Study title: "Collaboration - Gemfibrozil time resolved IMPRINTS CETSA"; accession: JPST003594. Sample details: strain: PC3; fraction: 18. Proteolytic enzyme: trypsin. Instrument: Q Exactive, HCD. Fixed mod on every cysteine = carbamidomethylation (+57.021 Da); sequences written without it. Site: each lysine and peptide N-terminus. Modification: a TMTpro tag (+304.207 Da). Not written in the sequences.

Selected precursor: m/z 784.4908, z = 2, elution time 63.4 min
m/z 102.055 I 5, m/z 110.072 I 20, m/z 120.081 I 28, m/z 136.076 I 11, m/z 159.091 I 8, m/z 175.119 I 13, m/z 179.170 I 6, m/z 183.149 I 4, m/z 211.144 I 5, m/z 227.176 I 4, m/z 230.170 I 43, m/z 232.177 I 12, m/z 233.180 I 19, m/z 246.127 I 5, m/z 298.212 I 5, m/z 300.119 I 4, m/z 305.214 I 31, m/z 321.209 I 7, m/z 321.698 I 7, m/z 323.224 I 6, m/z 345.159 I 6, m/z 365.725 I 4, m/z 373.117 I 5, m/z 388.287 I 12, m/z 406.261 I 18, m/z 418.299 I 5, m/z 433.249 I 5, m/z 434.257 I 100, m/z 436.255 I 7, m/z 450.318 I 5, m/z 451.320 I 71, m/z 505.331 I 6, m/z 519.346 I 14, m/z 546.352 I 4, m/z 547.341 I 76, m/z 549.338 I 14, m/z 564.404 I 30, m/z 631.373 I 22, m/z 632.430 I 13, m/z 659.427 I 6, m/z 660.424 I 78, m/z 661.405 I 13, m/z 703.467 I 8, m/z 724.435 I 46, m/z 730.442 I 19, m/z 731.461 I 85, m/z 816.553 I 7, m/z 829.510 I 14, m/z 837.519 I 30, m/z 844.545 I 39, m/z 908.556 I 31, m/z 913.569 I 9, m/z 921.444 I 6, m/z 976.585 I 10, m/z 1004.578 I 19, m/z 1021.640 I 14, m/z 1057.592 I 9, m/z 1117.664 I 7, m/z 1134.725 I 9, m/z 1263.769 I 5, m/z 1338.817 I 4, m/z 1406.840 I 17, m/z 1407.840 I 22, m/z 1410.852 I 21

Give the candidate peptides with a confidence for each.
ELLALCLK [99%]

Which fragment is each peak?
434.257 is b1; 731.461 is b4; 660.424 is b3; 547.341 is b2; 451.320 is y1; 724.435 is y3; 844.545 is b5; 305.214 is cleaved tag; 908.556 is y5; 564.404 is y2; 837.519 is y4; 1004.578 is b6; 406.261 is a1; 1021.640 is y6; 519.346 is a2; 632.430 is a3; 976.585 is a6; 1134.725 is y7; 703.467 is a4; 1117.664 is b7; 816.553 is a5; 345.159 is internal ALC; 102.055 is imm E; 298.212 is internal LLA; 227.176 is internal LL

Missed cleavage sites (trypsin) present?
Count: 0.